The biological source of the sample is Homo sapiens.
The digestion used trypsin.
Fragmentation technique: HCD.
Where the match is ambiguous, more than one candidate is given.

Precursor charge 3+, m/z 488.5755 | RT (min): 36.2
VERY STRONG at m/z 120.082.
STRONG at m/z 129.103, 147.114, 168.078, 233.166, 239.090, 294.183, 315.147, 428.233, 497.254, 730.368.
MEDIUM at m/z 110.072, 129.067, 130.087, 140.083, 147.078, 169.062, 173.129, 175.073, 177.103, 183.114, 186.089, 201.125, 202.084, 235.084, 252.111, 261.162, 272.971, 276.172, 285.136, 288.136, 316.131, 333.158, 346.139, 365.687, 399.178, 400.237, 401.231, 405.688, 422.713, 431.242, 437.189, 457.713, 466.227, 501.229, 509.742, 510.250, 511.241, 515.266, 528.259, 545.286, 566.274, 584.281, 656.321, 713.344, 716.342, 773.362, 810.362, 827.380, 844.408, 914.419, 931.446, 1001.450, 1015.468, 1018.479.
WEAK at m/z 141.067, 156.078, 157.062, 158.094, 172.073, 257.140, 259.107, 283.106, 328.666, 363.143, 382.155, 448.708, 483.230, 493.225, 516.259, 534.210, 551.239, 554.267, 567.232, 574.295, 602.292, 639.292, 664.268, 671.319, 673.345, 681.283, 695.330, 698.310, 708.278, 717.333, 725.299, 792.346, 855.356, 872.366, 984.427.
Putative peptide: QGFLSSNGQNHFK
Confidence: confident, 99%
Runners-up: none close
Mods: none | Formula: C64H94N20O20 | Precursor mass error: +6.4 ppm | Share of listed intensity explained: 75% | Cleavages seen: 11 of 12 | From protein: Adhesion G protein-coupled receptor E1 (ADGRE1, Q14246) | Location: 60-72 | Species: Homo sapiens | Measured neutral mass: 1462.705 Da | Residues the ladder does not order: Q1-G2
Assignments:
* 110.072 = imm H
* 120.082 = imm F
* 129.103 = y1-H2O
* 130.087 = y1-NH3
* 147.078 = internal SS-CO
* 147.114 = y1
* 157.062 = internal SS-H2O
* 158.094 = a2
* 168.078 = b2-H2O
* 169.062 = b2-NH3
* 172.073 = internal NG
* 173.129 = internal LS-CO
* 175.073 = internal SS
* 183.114 = internal LS-H2O
* 186.089 = b2
* 201.125 = internal LS
* 202.084 = internal SN
* 233.166 = internal FL-CO
* 252.111 = internal NH
* 257.140 = internal HF-CO
* 259.107 = internal SNG
* 261.162 = internal FL
* 276.172 = y2-H2O
* 285.136 = internal HF
* 294.183 = y2
* 315.147 = b3-H2O
* 316.131 = b3-NH3
* 328.666 = y5-NH3 2+
* 333.158 = b3
* 346.139 = internal SSNG
* 365.687 = y6 2+
* 399.178 = internal NHF
* 422.713 = y7 2+
* 428.233 = b4-H2O
* 431.242 = y3
* 437.189 = internal GQNH
* 457.713 = y8-NH3 2+
* 466.227 = y8 2+
* 501.229 = y9-NH3 2+
* 509.742 = y9 2+
* 515.266 = b5-H2O
* 528.259 = y4-NH3
* 545.286 = y4
* 602.292 = b6-H2O
* 656.321 = y5-NH3
* 673.345 = y5
* 713.344 = y6-NH3
* 716.342 = b7-H2O
* 730.368 = y6
* 773.362 = b8-H2O
* 827.380 = y7-NH3
* 844.408 = y7
* 914.419 = y8-NH3
* 931.446 = y8
* 1001.450 = y9-NH3
* 1015.468 = b10-H2O
* 1018.479 = y9